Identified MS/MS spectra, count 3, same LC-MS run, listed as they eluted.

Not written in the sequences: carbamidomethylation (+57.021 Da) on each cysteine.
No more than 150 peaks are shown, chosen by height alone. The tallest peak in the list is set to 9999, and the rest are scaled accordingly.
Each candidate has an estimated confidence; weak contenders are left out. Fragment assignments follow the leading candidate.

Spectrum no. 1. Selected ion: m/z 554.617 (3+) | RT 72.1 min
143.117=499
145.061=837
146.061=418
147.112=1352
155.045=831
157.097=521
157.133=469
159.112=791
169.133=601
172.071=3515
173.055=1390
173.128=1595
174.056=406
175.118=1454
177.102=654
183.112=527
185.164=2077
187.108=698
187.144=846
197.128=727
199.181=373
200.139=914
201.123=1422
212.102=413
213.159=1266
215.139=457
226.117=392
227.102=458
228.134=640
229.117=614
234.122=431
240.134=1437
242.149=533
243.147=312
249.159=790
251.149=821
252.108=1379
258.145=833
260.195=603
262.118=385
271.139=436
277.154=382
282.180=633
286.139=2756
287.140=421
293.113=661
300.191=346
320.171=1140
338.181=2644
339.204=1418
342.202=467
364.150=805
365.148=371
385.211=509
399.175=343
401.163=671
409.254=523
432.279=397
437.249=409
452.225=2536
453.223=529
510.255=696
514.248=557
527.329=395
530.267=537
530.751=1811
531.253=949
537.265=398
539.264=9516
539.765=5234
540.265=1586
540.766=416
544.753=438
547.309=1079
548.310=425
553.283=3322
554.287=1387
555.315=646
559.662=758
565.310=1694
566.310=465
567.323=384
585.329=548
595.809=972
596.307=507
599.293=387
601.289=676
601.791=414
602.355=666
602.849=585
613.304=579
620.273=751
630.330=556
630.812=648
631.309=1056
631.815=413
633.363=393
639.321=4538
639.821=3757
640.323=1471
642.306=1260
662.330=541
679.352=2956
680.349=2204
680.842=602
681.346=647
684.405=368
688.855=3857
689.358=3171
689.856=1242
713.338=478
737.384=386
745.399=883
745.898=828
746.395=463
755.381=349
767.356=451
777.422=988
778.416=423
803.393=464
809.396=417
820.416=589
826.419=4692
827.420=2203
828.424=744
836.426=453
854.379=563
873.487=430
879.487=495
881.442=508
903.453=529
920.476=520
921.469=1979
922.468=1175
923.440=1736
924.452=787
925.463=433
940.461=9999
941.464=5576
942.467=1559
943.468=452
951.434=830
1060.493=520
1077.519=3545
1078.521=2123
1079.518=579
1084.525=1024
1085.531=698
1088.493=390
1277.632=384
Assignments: 145.061 a(2), 155.045 b(2)-H2O, 159.112 internal VS-CO, 173.055 b(2), 173.128 internal SI-CO, 175.118 y(1), 183.112 internal SI-H2O, 185.164 internal LV-CO, 187.108 internal VS, 200.139 internal NI-CO, 201.123 internal SI, 213.159 internal LV, 228.134 internal NI, 229.117 internal N[Deamidated]L, 234.122 internal NF-CO, 251.149 internal IH, 252.108 internal HN, 258.145 a(3), 262.118 internal NF, 282.180 internal LVS-H2O, 286.139 b(3), 287.140 b(3) 13C, 300.191 internal LVS, 320.171 y(2)-H2O, 338.181 y(2), 385.211 b(4), 399.175 internal HNF, 437.249 internal VSIH, 452.225 y(3), 530.751 y(8)-NH3++, 531.253 y(8)-NH3++ 13C, 539.264 y(8)++, 539.765 y(8)++ 13C, 540.265 y(8)++ 13C2, 540.766 y(8)++ 13C3, 565.310 y(4), 566.310 y(4) 13C, 595.809 y(9)++, 596.307 y(9)++ 13C, 630.812 y(10)-NH3++, 639.321 y(10)++, 639.821 y(10)++ 13C, 640.323 y(10)++ 13C2, 662.330 y(5)-NH3, 679.352 y(5), 680.349 y(5) 13C, 681.346 y(5) 13C2, 688.855 y(11)++, 689.358 y(11)++ 13C, 689.856 y(11)++ 13C2, 745.399 y(12)++, 745.898 y(12)++ 13C, 746.395 y(12)++ 13C2, 809.396 y(6)-NH3, 826.419 y(6), 827.420 y(6) 13C, 828.424 y(6) 13C2, 836.426 b(8), 923.440 y(7)-NH3, 940.461 y(7), 941.464 y(7) 13C, 942.467 y(7) 13C2, 943.468 y(7) 13C3, 1060.493 y(8)-NH3, 1077.519 y(8), 1078.521 y(8) 13C, 1079.518 y(8) 13C2, 1277.632 y(10)
Matches:
- GN[Deamidated]LVSIHNFNINYR [0.99]
Molecular formula: C74H112N22O22
Protein match: Bone marrow proteoglycan (PRG2, P13727)
Residues: 131-144
Measured neutral mass: 1660.829 Da

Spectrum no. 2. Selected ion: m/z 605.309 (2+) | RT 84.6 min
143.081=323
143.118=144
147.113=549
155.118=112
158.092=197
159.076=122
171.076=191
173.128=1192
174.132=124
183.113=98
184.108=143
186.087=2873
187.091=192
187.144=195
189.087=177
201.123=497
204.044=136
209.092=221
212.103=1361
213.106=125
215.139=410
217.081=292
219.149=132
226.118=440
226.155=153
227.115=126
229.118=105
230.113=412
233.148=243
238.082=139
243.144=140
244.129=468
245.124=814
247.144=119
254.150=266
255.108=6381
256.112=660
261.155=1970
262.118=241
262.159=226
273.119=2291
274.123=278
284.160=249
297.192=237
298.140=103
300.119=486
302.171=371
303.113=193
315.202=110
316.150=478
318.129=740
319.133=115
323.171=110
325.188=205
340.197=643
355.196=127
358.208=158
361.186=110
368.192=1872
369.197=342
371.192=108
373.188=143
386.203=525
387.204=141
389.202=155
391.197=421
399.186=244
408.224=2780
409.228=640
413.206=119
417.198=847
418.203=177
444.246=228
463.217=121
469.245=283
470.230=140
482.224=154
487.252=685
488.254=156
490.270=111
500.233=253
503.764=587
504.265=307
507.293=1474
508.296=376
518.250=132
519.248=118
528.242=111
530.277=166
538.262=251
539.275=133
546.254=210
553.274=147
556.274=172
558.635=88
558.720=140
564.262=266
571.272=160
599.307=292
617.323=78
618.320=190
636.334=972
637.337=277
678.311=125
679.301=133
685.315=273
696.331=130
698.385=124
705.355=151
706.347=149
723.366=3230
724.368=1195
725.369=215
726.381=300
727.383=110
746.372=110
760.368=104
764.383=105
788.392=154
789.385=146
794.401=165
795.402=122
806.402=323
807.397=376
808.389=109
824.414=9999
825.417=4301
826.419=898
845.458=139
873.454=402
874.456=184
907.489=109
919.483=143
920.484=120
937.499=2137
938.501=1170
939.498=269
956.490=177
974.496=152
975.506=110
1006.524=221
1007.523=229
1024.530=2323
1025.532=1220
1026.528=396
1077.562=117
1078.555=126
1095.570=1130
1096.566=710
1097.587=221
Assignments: 147.113 y(1), 158.092 a(2), 159.076 internal AS, 171.076 internal TS-H2O, 173.128 internal SI-CO, 174.132 internal SI-CO 13C, 183.113 internal SI-H2O, 186.087 b(2), 187.091 b(2) 13C, 187.144 internal IT-CO, 189.087 internal TS, 201.123 internal SI, 215.139 internal IT, 217.081 internal SE, 219.149 internal VF-CO, 229.118 internal EV, 243.144 y(2)-H2O, 244.129 y(2)-NH3, 245.124 a(3), 247.144 internal VF, 255.108 b(3)-H2O, 256.112 b(3)-H2O 13C, 261.155 y(2), 262.118 internal FN, 262.159 y(2) 13C, 273.119 b(3), 274.123 b(3) 13C, 284.160 internal SIT-H2O, 298.140 internal SEV-H2O, 300.119 internal TSE-H2O, 302.171 internal SIT, 316.150 internal SEV, 318.129 internal TSE, 319.133 internal TSE 13C, 358.208 a(4), 361.186 internal VFN, 368.192 b(4)-H2O, 369.197 b(4)-H2O 13C, 386.203 b(4), 387.204 b(4) 13C, 389.202 internal SITS, 391.197 y(3)-NH3, 408.224 y(3), 409.228 y(3) 13C, 417.198 internal TSEV, 418.203 internal TSEV 13C, 463.217 internal SEVF, 487.252 b(5), 488.254 b(5) 13C, 490.270 y(4)-NH3, 503.764 y(9)-H2O++, 504.265 y(9)-H2O++ 13C, 507.293 y(4), 508.296 y(4) 13C, 556.274 b(6)-H2O, 618.320 y(5)-H2O, 636.334 y(5), 637.337 y(5) 13C, 685.315 b(7)-H2O, 705.355 y(6)-H2O, 723.366 y(6), 724.368 y(6) 13C, 725.369 y(6) 13C2, 806.402 y(7)-H2O, 824.414 y(7), 825.417 y(7) 13C, 826.419 y(7) 13C2, 919.483 y(8)-H2O, 920.484 y(8)-H2O 13C, 937.499 y(8), 938.501 y(8) 13C, 939.498 y(8) 13C2, 1006.524 y(9)-H2O, 1007.523 y(9)-H2O 13C, 1024.530 y(9), 1025.532 y(9) 13C, 1026.528 y(9) 13C2, 1077.562 y(10)-H2O, 1095.570 y(10), 1096.566 y(10) 13C
Matches:
- [Carbamyl]-AASITSEVFNK [0.99]
Molecular formula: C52H84N14O19
Protein match: FACT complex subunit SPT16 (SUPT16H, Q9Y5B9)
Residues: 186-196
Measured neutral mass: 1208.603 Da

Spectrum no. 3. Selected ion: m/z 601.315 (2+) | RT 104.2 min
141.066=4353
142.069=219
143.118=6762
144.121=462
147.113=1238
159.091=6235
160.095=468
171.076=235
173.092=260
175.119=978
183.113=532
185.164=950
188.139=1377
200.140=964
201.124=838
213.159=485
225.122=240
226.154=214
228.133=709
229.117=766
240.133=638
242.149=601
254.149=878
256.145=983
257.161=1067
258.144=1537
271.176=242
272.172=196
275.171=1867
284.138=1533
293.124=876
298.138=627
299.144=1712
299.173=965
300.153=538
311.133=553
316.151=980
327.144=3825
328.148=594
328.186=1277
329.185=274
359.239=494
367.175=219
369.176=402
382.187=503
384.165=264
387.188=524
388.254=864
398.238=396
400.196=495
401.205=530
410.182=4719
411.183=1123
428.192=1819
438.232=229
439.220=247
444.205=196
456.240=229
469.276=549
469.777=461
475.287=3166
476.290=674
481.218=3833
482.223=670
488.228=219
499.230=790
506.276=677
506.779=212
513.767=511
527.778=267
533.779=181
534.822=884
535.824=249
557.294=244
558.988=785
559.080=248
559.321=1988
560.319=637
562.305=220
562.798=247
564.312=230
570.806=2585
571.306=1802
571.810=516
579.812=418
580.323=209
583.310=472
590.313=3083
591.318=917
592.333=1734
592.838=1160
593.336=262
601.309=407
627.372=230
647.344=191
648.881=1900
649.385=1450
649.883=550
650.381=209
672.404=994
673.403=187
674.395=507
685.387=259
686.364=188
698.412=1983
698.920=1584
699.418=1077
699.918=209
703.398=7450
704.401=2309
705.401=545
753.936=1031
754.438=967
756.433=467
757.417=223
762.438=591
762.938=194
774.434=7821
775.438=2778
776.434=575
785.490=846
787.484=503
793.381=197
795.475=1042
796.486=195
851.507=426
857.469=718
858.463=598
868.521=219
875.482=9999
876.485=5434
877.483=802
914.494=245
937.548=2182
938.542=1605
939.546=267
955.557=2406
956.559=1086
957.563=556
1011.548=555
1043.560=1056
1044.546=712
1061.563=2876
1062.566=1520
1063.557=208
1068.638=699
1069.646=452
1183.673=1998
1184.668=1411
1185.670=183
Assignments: 141.066 b(1), 142.069 b(1) 13C, 147.113 y(1), 159.091 Imm-W, 160.095 Imm-W 13C, 173.092 internal TA, 183.113 internal SL-H2O, 201.124 internal SL, 229.117 internal LD, 242.149 internal LQ, 257.161 y(2)-H2O, 258.144 y(2)-NH3, 275.171 y(2), 298.138 internal LDS-H2O, 300.153 internal ALD, 316.151 internal LDS, 327.144 b(2), 328.148 b(2) 13C, 387.188 internal ALDS, 388.254 y(3), 400.196 a(3), 401.205 internal TALD, 410.182 b(3)-H2O, 411.183 b(3)-H2O 13C, 428.192 b(3), 444.205 internal DSLQ, 475.287 y(4), 476.290 y(4) 13C, 481.218 b(4)-H2O, 482.223 b(4)-H2O 13C, 499.230 b(4), 590.313 y(5), 591.318 y(5) 13C, 601.309 prec++, 685.387 y(6)-H2O, 686.364 y(6)-NH3, 703.398 y(6), 704.401 y(6) 13C, 705.401 y(6) 13C2, 774.434 y(7), 775.438 y(7) 13C, 776.434 y(7) 13C2, 857.469 y(8)-H2O, 875.482 y(8), 876.485 y(8) 13C, 877.483 y(8) 13C2, 1061.563 y(9), 1062.566 y(9) 13C
Matches:
- [Carbamyl]-PWTALDSLQK [0.99]
Molecular formula: C54H84N14O17
Protein match: Cytoplasmic dynein 1 light intermediate chain 1 (DYNC1LI1, Q9Y6G9)
Residues: 155-164
Measured neutral mass: 1200.615 Da

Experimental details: Taxon: Homo sapiens. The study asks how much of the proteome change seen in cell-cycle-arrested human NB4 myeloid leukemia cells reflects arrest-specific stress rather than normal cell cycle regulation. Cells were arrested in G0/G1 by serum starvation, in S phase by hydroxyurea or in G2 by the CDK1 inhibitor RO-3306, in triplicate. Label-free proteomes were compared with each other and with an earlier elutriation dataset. Sample conditions: strain: NB4; material: cells; medium: RPMI-1640; method: label-free nanoLC-MS/MS, Q Exactive, Top10 HCD. Enzyme used for proteolysis: trypsin. Ion dissociation was performed by HCD.